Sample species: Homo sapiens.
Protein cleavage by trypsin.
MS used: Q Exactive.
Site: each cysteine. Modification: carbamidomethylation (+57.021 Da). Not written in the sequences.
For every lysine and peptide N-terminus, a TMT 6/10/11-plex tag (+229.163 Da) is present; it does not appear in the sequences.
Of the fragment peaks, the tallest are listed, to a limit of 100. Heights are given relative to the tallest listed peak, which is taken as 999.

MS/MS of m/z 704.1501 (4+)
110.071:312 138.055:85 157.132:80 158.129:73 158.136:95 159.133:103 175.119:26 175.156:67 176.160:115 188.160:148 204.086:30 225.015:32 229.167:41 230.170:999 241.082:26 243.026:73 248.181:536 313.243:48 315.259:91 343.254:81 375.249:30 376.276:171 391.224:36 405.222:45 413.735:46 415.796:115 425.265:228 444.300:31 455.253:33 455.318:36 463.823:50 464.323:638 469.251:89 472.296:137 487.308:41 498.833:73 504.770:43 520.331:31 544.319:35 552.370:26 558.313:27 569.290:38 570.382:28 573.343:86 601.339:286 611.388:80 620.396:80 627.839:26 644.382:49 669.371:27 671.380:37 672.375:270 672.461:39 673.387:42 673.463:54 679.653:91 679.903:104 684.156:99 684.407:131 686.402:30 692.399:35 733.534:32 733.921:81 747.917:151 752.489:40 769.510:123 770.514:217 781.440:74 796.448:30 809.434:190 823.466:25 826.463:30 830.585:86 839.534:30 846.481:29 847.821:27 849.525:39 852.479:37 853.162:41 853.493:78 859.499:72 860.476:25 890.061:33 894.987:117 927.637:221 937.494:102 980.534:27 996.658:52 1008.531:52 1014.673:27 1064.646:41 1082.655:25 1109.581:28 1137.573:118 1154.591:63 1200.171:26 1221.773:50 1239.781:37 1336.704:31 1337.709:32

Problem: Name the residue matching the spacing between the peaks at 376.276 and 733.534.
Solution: Subtraction gives 357.258, which matches the residue mass of lysine (K) with a TMT 6/10/11-plex tag (357.258).

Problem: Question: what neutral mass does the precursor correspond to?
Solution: Result 2812.571 Da; calc: (m/z − 1.00728) × 4.

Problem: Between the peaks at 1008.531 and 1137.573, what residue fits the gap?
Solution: Peak-to-peak difference 129.042; matches glutamate (E), residue mass 129.043.

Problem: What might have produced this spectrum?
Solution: LEEAHQAEKPQS(ph)PPKK
Estimated probability: 99%
Alternative assignments: -

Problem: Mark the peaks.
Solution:
ion	m/z
intact tag	230.170
y4^2	464.323
immonium H	110.071
b3	601.339
b4	672.375
y4	927.637
b5	809.434
y1	376.276
b9^2	747.917
b2	472.296
b8	1137.573
b12-H3PO4^2	894.987
y3^2	415.796
precursor-H3PO4^4 iso1	679.903
b6	937.494
a1	315.259
precursor-H3PO4^4	679.653
b6^2	469.251
y3	830.585
a3	573.343
b1	343.254
y7-H3PO4^2	611.388
y14^3	781.440
y5-H3PO4^2	498.833
y5-H3PO4	996.658
b7	1008.531
y7-H3PO4	1221.773
a4	644.382
b5^2	405.222
b7^2	504.770
internal EK	487.308
b8^2	569.290
internal KP	455.318
y10-H3PO4^2	890.061
y2	733.534
a2	444.300
b10^2	796.448
internal QAEK	686.402
a8	1109.581
a7	980.534
internal PPK	552.370
b11^2	860.476

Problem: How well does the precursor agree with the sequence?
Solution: A theoretical m/z of 704.1488 puts the error at +1.9 ppm.

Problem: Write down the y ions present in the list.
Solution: y1, y2, y3, y4 and y14.